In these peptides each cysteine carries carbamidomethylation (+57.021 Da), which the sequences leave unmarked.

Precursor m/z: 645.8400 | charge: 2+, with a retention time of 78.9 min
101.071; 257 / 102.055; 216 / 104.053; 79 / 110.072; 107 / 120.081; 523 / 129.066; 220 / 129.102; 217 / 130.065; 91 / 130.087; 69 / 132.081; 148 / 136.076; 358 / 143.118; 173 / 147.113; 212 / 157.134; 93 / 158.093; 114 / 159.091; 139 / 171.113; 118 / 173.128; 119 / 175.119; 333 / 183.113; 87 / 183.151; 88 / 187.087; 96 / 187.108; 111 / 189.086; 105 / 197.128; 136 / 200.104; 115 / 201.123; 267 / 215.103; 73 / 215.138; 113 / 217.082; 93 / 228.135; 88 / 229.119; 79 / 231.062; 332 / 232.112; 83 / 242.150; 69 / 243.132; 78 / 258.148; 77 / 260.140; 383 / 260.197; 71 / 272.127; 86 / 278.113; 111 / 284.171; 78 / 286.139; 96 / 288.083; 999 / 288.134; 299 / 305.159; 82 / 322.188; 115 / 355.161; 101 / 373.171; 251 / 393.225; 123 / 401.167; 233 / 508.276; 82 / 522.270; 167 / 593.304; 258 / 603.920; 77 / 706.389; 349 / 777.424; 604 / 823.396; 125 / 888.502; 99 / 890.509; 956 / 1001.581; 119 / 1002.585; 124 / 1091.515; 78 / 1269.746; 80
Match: DDGIIALAEAFR 0.99
PTMs: none
Elemental formula: C57H91N15O19
Calculated mass: 1289.6616 Da
Share of listed intensity explained: 51%
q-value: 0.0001
Neutral mass: 1289.665 Da
What each peak is:
175.119: y1
322.188: y2
393.225: y3
522.270: y4
593.304: y5
706.389: y6
777.424: y7
890.509: y8
231.062: b2
288.083: b3
401.167: b4
158.093: y1-NH3
305.159: y2-NH3
373.171: a4
143.118: GI-CO internal
171.113: GI internal
286.139: DGI internal
102.055: immonium E
120.081: immonium F

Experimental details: Cleaved with trypsin. Fragment ions were generated by HCD.